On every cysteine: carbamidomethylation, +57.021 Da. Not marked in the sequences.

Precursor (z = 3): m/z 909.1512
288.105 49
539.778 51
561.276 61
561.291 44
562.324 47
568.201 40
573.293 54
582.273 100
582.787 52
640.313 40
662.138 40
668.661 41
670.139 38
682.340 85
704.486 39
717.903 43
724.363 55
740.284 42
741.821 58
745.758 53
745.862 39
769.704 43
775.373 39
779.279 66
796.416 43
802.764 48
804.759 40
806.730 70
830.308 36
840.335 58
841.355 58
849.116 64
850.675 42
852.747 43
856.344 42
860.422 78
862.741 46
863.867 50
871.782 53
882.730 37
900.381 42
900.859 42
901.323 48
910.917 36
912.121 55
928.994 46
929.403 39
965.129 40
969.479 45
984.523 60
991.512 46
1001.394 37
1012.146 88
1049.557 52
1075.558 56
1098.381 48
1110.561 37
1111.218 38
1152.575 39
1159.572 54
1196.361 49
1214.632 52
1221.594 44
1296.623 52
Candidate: LALITDMLHQLLSLHGGSTPGSGGPPR (prob. 60%)
Measured neutral mass: 2724.432 Da
Fragment matches: y13 2+ 582.273 | y15 2+ 682.340 | y20 2+ 984.523 | y8 724.363 | y24 2+ 1214.632 | y11 969.479

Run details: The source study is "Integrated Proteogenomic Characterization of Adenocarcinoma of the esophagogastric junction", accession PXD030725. Derived from Homo sapiens. The sample: material: esophagogastric junction tissue. Enzymatic digestion was performed using trypsin. Note that the instrument was autoflex.